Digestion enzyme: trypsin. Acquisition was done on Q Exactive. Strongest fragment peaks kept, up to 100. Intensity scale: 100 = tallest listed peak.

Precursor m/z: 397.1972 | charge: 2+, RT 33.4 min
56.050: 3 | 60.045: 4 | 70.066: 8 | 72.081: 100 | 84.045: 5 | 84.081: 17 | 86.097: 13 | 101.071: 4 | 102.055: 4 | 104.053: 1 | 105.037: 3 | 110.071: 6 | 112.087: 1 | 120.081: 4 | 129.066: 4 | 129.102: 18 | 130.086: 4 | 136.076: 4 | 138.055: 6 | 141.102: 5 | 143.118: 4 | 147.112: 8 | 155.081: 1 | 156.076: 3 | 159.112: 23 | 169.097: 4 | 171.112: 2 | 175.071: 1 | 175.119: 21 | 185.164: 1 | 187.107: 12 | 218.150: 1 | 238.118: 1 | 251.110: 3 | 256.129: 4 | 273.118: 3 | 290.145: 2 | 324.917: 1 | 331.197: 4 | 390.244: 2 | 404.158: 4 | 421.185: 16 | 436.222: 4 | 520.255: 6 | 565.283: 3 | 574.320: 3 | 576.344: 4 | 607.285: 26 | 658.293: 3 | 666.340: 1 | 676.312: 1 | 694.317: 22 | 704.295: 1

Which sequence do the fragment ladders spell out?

The precursor, m/z 397.1972 with charge state 2+, has neutral mass 792.380 Da.

y ions in order from the C-terminus, measured from water plus a proton (19.018):
y1 175.119: +156.101 = R
y2 290.145: +115.026 = D
y3 421.185: +131.040 = M
y4 520.255: +99.070 = V
y5 607.285: +87.030 = S
y6 694.317: +87.032 = S
Step from the last y ion to MH+: 99.07 = V

The peptide matched here is VSSVMDR; its mass is calculated as 792.380 Da.

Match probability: 99%
Identified fragments: 60.045 immonium S, 72.081 immonium V, 104.053 immonium M, 112.087 immonium R-NH3, 159.112 a2, 169.097 b2-H2O, 175.071 internal SS, 175.119 y1, 187.107 b2, 256.129 b3-H2O, 273.118 y2-NH3, 290.145 y2, 404.158 y3-NH3, 421.185 y3, 520.255 y4, 607.285 y5, 676.312 y6-H2O, 694.317 y6